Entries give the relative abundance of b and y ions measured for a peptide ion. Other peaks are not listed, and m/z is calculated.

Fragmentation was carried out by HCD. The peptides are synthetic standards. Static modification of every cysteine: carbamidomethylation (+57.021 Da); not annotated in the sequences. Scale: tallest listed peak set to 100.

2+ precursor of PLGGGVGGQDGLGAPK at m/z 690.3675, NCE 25
147.113	4	y1
211.144	65	b2
244.166	93	y2
268.166	24	b3
315.203	9	y3
325.187	15	b4
372.224	21	y4
382.208	18	b5
450.233	1	y10^2
481.277	73	b6
485.308	3	y5
499.767	1	y11^2
528.278	3	y12^2
538.298	10	b7
542.330	29	y6
556.788	2	y13^2
585.299	32	y14^2
595.320	3	b8
641.841	39	y15^2
657.357	12	y7
723.378	7	b9
785.415	6	y8
838.405	17	b10
842.437	18	y9
895.427	3	b11
899.458	100	y10
998.527	13	y11
1008.511	7	b12
1055.548	13	y12
1065.532	4	b13
1112.569	16	y13
1136.569	34	b14
1169.591	97	y14
1282.675	10	y15

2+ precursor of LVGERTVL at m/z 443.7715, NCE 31
132.102	4	y1
213.160	15	b2
231.170	1	y2
270.181	1	b3
328.690	1	b6^2
332.218	1	y3
337.695	1	y6^2
378.224	1	b7^2
387.229	1	y7^2
488.319	3	y4
555.325	1	b5
617.362	2	y5
656.373	4	b6
674.383	100	y6
755.441	2	b7
773.452	17	y7

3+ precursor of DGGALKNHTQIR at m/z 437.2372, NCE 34
173.056	80	b2
175.119	50	y1
208.634	1	y3^2
230.077	100	b3
259.158	9	y4^2
288.203	22	y2
301.114	34	b4
327.688	22	y5^2
384.709	45	y6^2
397.201	12	b8^2
414.198	7	b5
416.262	67	y3
447.725	5	b9^2
448.757	95	y7^2
505.299	87	y8^2
511.754	2	b10^2
517.309	95	y4
540.817	39	y9^2
568.296	2	b11^2
569.328	72	y10^2
597.839	38	y11^2
654.368	34	y5
656.336	7	b7
768.411	45	y6
793.395	3	b8
896.506	10	y7
1009.590	1	y8

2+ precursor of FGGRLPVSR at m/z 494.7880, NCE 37
175.119	100	y1
205.097	15	b2
262.119	7	b3
262.151	11	y2
266.156	4	b5^2
286.182	5	y5^2
314.682	6	b6^2
361.219	6	y3
392.743	4	y7^2
418.220	34	b4
421.254	12	y8^2
458.272	85	y4
531.304	19	b5
571.356	42	y5
727.425	25	b7
814.457	21	b8

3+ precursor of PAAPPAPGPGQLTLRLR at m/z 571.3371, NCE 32
169.097	38	b2
175.119	2	y1
240.134	24	b3
337.187	5	b4
450.293	1	y7^2
505.277	2	b6
527.330	2	y9^2
555.841	3	y10^2
604.367	53	y11^2
639.886	16	y12^2
688.412	88	y13^2
736.938	100	y14^2
772.457	36	y15^2
807.976	24	y16^2
1207.727	2	y11